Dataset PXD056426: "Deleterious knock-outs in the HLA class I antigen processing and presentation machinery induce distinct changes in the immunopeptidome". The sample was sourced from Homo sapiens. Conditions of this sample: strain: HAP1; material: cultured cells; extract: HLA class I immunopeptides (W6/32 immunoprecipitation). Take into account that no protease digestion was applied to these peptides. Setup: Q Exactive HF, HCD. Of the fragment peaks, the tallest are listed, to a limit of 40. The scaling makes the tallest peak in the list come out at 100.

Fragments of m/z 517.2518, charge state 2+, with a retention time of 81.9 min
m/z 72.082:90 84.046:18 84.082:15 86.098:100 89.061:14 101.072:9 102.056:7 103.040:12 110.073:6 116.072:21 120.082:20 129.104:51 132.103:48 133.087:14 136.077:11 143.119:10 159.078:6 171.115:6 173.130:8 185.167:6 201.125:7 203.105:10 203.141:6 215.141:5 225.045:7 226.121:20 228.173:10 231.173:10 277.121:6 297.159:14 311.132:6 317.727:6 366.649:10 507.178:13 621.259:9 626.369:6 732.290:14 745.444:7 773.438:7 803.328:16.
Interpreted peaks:
y1 132.103
y2 231.173
b2 277.121
b4 507.178
b6 732.290
b7 803.328
int(AV-CO) 143.119
int(AV) 171.115
int(PQ) 226.121
int(PQA) 297.159
imm(V) 72.082
imm(E-H2O) 84.046
imm(L/I) 86.098
imm(Q) 101.072
imm(E) 102.056
imm(F) 120.082
Candidates, best first:
- FEDDPQAVL (0.99)
Modified residues: none
Chemical formula: C46H68N10O17
Theoretical neutral mass: 1032.4764 Da
Explained intensity: 61%
Bond coverage: 5 of 8
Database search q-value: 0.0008
Protein match: Sulfhydryl oxidase 2 (QSOX2, Q6ZRP7)
Location: 455-463
Species: Homo sapiens
Observed mass: 1032.489 Da
Residues whose order the peaks leave open: F1-E2, P5-Q6